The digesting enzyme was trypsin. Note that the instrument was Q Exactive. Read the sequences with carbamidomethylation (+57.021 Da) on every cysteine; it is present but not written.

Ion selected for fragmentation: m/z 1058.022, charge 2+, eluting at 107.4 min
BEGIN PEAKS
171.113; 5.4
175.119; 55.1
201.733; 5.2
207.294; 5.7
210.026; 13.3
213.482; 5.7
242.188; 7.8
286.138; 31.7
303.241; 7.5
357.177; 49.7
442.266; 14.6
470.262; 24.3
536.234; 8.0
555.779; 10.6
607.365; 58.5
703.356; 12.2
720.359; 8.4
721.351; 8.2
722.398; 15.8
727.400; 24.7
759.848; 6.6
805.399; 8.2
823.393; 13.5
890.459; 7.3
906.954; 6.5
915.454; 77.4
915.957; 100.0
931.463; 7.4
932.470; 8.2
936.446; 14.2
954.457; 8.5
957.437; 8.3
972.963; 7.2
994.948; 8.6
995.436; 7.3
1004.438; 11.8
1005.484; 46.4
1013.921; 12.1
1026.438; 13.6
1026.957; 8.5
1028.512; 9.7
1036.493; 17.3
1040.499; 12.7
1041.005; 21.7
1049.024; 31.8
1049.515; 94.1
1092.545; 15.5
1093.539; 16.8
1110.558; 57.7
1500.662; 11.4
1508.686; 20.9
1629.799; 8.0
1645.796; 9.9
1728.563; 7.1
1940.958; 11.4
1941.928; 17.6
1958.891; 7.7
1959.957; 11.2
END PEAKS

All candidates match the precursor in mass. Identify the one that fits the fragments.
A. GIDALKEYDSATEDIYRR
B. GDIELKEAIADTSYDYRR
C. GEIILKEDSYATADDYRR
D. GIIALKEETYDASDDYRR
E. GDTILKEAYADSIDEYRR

A = GIDALKEYDSATEDIYRR. Matching the b and y ions to the spectrum gives 18 for A, 4 for B, 2 for C, 4 for D and 2 for E.

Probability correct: 99%
What each peak is: 171.113 [b2+]; 175.119 [y1+]; 242.188 [internal LK]; 286.138 [b3+]; 357.177 [b4+]; 442.266 [a5+]; 470.262 [b5+]; 536.234 [internal KEYD]; 555.779 [y9++]; 607.365 [y4+]; 722.398 [y5+]; 727.400 [b7+]; 823.393 [y13++]; 890.459 [b8+]; 906.954 [y15-NH3++]; 915.454 [y15++]; 915.957 [y15++ isotope]; 972.963 [y16++]; 1005.484 [b9+]; 1049.024 [precursor-H2O++]; 1049.515 [precursor-NH3++]; 1092.545 [y9-H2O+]; 1093.539 [y9-NH3+]; 1110.558 [y9+]; 1500.662 [y12-NH3+]; 1508.686 [b14+]; 1645.796 [y13+]; 1940.958 [b17+]